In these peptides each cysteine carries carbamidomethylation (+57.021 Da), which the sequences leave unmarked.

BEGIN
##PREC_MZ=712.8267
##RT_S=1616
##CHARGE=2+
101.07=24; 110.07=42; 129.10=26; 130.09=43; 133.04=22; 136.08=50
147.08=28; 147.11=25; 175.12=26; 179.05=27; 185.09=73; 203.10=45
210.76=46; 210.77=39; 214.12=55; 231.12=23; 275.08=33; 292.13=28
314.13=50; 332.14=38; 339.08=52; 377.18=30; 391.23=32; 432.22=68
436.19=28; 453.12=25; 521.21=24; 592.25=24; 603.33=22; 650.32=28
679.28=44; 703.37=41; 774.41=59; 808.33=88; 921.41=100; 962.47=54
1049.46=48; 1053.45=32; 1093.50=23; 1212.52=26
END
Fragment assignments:
y1 147.11
y4 432.22
y7 703.37
y8 774.41
y10 962.47
y11 1093.50
b2 203.10
b3 332.14
y1-H2O 129.10
y1-NH3 130.09
b2-H2O 185.09
b3-H2O 314.13
Shortlist: {"TTEMGMATAVGNNK": "near certain"}
Calculated mass: 1423.6435 Da
Share of listed intensity explained: 34%
Bond coverage: 7 of 13
Observed mass: 1423.639 Da

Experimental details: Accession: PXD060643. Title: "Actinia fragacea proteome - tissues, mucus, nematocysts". The sample originates from Actinia fragacea. Experimental condition: extract: SDT buffer protein extract, trypsin digest. The digesting enzyme was trypsin. MS used: Q Exactive HF.